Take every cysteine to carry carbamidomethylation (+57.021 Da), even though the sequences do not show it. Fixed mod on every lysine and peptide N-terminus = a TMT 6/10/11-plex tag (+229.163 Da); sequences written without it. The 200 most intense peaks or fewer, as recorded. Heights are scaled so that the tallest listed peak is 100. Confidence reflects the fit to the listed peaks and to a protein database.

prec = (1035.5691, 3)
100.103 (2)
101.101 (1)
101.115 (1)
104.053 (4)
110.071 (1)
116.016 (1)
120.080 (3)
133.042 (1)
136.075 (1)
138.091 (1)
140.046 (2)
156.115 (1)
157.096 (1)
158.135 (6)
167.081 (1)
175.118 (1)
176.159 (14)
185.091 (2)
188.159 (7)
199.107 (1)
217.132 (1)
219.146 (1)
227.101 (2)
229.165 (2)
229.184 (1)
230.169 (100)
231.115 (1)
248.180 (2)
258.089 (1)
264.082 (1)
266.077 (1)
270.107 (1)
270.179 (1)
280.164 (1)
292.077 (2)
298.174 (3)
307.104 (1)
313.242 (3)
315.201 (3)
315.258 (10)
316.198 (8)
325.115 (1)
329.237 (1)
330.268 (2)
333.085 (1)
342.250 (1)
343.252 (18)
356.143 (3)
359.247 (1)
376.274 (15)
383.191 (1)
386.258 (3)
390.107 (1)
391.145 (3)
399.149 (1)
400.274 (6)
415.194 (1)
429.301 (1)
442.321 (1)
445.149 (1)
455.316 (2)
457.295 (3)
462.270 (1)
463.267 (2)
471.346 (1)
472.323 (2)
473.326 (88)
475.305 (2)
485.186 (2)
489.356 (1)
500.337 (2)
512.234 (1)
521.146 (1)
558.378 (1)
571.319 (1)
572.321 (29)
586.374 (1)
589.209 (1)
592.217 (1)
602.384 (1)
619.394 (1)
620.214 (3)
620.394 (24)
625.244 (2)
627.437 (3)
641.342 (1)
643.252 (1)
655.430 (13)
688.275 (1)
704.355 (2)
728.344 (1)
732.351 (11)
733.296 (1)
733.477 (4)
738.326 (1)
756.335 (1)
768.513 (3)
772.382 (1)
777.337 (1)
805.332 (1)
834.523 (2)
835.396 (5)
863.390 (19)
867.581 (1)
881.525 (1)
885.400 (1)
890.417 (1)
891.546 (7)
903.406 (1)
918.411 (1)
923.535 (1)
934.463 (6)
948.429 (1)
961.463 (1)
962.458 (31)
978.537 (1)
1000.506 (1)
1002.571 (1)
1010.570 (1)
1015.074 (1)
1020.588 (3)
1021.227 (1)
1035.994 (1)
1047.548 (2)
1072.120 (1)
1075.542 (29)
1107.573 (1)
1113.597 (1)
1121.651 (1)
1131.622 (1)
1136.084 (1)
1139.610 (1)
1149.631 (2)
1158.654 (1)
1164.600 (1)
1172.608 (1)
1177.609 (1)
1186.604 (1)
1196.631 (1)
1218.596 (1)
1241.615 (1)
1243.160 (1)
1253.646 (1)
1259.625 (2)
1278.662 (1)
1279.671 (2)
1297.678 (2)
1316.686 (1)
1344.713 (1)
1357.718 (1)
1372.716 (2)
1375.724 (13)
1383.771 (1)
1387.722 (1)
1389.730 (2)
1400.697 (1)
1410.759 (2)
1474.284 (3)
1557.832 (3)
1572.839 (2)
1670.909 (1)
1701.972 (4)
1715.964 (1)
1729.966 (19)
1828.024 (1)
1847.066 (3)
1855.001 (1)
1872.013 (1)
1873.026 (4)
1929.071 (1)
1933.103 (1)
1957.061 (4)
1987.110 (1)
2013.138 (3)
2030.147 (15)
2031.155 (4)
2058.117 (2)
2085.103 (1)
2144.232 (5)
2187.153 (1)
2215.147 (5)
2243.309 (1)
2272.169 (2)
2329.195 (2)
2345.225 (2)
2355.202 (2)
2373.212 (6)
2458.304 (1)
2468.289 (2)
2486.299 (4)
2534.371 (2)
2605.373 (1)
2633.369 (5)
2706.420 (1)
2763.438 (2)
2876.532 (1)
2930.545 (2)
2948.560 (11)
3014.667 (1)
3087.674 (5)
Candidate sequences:
1. LGGDCMVIPSIKPEEEGTIFPK (confidence 0.99)
Mods: only the fixed ones
Error: -1.7 ppm
Backbone bonds with an ion: 21 of 21
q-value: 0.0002
Organism: Nematostella vectensis
Neutral mass: 3103.685 Da
Peak labels: immonium M at 104.053; immonium F at 120.080; immonium C(cam) at 133.042; PS-CO internal at 157.096; PS-H2O internal at 167.081; PS internal at 185.091; PE-CO internal at 199.107; PE internal at 227.101; intact tag at 230.169; MV internal at 231.115; CM-CO internal at 264.082; IPS-H2O internal at 280.164; CM internal at 292.077; IPS internal at 298.174; a1 at 315.258; GDC internal at 333.085; b1 at 343.252; PEE internal at 356.143; y1-NH3 at 359.247; y1 at 376.274; GGDC internal at 390.107; CMV internal at 391.145; b2 at 400.274; a3 at 429.301; y2-H2O at 455.316; b3 at 457.295; IK internal at 471.346; y2 at 473.326; PEEE internal at 485.186; SIK internal at 558.378; b4 at 572.321; y3-H2O at 602.384; y3 at 620.394; PEEEGT internal at 643.252; PSIK internal at 655.430; a5 at 704.355; b5 at 732.351; y4 at 733.477; y5 at 834.523; a6 at 835.396; b6 at 863.390; PSIKPE internal at 881.525; y6 at 891.546; y12 2+ at 923.535; a7 at 934.463; b7 at 962.458; b14 2+ at 978.537; y7-H2O at 1002.571; y7 at 1020.588; a8 at 1047.548; y15 2+ at 1072.120; b8 at 1075.542; b16 2+ at 1107.573; y16 2+ at 1121.651; y8-H2O at 1131.622; b17 2+ at 1136.084; y8 at 1149.631; b18-H2O 2+ at 1177.609; b18 2+ at 1186.604; b10-H2O at 1241.615; b19 2+ at 1243.160; b10 at 1259.625; y9 at 1278.662; b20 2+ at 1316.686; a11 at 1344.713; y10-H2O at 1357.718; b11 at 1372.716; y10 at 1375.724; a12 at 1701.972; y11-NH3 at 1715.964; b12 at 1729.966; y13 at 1933.103; y14-NH3 at 2013.138; y14 at 2030.147; y14 isotope at 2031.155; b15 at 2085.103; b18-NH3 at 2355.202; b19-NH3 at 2468.289

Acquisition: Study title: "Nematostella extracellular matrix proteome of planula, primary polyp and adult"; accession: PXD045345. The sample material stems from Nematostella vectensis. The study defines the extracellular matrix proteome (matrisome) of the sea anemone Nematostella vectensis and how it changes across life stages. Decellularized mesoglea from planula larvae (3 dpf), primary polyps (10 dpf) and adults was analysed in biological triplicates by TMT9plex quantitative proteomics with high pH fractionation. The sample: material: decellularized mesoglea (extracellular matrix). Protease used: trypsin. Mass spectrometer: Q Exactive.